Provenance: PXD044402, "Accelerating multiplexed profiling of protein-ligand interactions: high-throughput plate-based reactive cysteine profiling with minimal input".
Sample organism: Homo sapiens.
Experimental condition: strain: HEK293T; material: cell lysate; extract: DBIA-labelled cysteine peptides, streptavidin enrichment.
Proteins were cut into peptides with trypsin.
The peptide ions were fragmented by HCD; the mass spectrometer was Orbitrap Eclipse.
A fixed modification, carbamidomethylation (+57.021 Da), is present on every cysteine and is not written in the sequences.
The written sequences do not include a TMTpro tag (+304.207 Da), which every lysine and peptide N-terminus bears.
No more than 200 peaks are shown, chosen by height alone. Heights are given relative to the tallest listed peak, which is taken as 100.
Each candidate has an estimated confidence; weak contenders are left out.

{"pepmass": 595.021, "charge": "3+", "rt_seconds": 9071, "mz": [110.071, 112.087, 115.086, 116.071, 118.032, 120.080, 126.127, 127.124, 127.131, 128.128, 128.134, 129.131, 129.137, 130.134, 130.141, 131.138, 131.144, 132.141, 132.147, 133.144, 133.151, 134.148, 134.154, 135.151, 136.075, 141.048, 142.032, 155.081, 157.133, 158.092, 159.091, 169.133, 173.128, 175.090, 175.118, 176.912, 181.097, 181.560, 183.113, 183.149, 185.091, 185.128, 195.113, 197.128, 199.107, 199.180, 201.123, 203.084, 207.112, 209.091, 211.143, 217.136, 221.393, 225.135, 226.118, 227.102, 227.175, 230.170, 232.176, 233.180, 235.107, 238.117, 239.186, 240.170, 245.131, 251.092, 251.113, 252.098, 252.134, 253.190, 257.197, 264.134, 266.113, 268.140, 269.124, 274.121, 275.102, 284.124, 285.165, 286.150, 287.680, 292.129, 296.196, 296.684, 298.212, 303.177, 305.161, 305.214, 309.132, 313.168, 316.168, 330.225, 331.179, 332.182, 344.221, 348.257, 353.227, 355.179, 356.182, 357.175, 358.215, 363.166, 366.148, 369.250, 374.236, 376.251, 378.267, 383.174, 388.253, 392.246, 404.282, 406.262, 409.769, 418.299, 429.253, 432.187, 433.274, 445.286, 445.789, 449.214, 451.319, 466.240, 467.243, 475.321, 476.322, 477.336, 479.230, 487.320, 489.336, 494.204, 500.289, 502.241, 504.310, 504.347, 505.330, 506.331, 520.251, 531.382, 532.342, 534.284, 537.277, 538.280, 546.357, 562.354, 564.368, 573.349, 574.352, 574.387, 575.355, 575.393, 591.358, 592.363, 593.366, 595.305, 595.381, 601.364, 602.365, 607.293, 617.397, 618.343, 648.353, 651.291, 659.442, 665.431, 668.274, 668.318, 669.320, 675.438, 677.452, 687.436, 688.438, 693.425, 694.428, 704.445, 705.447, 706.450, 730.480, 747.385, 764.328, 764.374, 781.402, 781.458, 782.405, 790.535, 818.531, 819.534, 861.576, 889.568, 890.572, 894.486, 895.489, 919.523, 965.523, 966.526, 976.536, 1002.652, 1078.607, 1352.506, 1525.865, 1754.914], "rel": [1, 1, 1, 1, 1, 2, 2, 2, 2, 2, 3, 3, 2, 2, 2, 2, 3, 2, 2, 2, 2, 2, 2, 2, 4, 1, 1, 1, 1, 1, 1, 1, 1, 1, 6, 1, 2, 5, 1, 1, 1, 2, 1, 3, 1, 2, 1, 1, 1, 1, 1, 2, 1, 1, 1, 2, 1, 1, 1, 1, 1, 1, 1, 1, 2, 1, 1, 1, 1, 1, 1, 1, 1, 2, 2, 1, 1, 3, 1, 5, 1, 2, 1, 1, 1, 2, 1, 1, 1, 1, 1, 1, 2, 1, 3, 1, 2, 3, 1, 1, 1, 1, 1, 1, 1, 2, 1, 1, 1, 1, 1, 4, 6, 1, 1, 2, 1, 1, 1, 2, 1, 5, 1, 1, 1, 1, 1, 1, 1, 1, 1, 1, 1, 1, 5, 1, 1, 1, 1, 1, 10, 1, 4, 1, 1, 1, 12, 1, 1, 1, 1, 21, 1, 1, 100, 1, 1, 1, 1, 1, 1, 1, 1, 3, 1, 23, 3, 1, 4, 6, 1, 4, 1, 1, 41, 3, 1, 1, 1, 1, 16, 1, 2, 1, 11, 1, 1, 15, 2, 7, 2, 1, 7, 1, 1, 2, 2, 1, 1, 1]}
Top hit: TVSLLALIMAYQR
Confidence: secure
Formula: C75[13C]7H140N18[15N]2O21S | Monoisotopic mass: 1782.0398 Da | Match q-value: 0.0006 | From protein: General transcription and DNA repair factor IIH helicase subunit XPD (ERCC2, P18074) | Protein positions: 49-61 | Order not fixed by the main ion series: none
Peak annotations:
- y1, 175.118
- y2, 303.177
- y3, 466.240
- y4, 537.277
- y5, 668.318
- y6, 781.402
- y7, 894.486
- y8, 965.523
- y9, 1078.607
- b1, 406.262
- b2, 505.330
- b3, 592.363
- b4, 705.447
- b5, 818.531
- b6, 889.568
- b7, 1002.652
- y1-NH3, 158.092
- y2-H2O, 285.165
- y2-NH3, 286.150
- y3-NH3, 449.214
- y4-NH3, 520.251
- y5-NH3, 651.291
- y6-NH3, 764.374
- b2-H2O, 487.320
- b3-H2O, 574.352
- b4-H2O, 687.436
- a1, 378.267
- a2, 477.336
- a3, 564.368
- a4, 677.452
- a5, 790.535
- a6, 861.576
- int(LA-CO), 157.133
- int(SL-CO), 173.128
- int(MA-CO), 175.090
- int(SL-H2O), 183.113
- int(LA), 185.128
- int(LL-CO), 199.180
- int(SL), 201.123
- int(MA), 203.084
- int(AY-CO), 207.112
- int(IM-CO), 217.136
- int(LL), 227.175
- int(AY), 235.107
- int(IM), 245.131
- int(YQ-CO), 264.134
- int(YQ), 292.129
- int(LLA), 298.212
- int(IMA), 316.168
- int(LIM), 358.215
- int(AYQ), 363.166
- int(MAY), 366.148
- int(ALIM), 429.253
- int(IMAY), 479.230
- int(MAYQ), 494.204
- imm R-NH3, 112.087
- imm Y, 136.075
- cleaved tag, 305.214
- reporter ion, 126.127
- reporter ion, 127.124
- reporter ion, 127.131
- reporter ion, 128.128
- reporter ion, 128.134
- reporter ion, 129.131
- reporter ion, 129.137
- reporter ion, 130.134
- reporter ion, 130.141
- reporter ion, 131.138
- reporter ion, 131.144
- reporter ion, 132.141
- reporter ion, 132.147
- reporter ion, 133.144
- reporter ion, 133.151
- reporter ion, 134.148
- reporter ion, 134.154
- reporter ion, 135.151
- y3 M+1, 467.243
- b2 M+1, 506.331
- y4 M+1, 538.280
- b3-H2O M+1, 575.355
- b3 M+1, 593.366
- y5 M+1, 669.320
- b4-H2O M+1, 688.438
- b4 M+1, 706.450
- y6 M+1, 782.405
- b5 M+1, 819.534
- b6 M+1, 890.572
- y7 M+1, 895.489
- y8 M+1, 966.526